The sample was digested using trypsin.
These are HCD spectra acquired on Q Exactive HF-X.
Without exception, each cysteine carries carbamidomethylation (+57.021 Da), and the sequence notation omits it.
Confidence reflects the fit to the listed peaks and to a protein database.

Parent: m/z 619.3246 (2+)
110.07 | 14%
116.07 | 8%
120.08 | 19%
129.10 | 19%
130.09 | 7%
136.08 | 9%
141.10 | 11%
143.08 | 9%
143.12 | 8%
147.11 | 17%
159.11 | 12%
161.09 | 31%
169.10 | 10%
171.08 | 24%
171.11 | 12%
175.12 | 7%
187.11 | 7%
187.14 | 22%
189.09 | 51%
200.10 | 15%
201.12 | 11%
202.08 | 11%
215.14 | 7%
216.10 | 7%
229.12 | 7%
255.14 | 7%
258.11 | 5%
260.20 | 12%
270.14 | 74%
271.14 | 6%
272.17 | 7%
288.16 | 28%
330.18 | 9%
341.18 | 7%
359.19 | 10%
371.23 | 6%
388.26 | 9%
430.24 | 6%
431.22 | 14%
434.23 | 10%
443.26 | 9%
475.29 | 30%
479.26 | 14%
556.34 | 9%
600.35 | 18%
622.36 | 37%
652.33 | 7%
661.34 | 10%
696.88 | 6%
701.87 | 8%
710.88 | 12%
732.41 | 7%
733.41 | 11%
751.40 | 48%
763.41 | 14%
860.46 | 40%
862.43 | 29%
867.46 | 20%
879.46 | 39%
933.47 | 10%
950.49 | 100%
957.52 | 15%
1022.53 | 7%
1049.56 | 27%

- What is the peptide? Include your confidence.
  - TSVAQEFSQLK (prob. 0.99)

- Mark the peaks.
  imm. F at 120.08, y1-H2O+ at 129.10, y1-NH3+ at 130.09, int(VA-CO) at 143.12, y1+ at 147.11, int(SV-CO) at 159.11, a2+ at 161.09, int(SV-H2O) at 169.10, b2-H2O+ at 171.08, int(VA) at 171.11, int(SV) at 187.11, b2+ at 189.09, int(AQ) at 200.10, int(SQ) at 216.10, int(QE) at 258.11, y2+ at 260.20, b3-H2O+ at 270.14, b3+ at 288.16, b4-H2O+ at 341.18, b4+ at 359.19, y3-NH3+ at 371.23, y3+ at 388.26, y7-H2O++ at 431.22, y4+ at 475.29, y5+ at 622.36, y6+ at 751.40, y7-NH3+ at 862.43, y7+ at 879.46, y8-NH3+ at 933.47, y8+ at 950.49, y9+ at 1049.56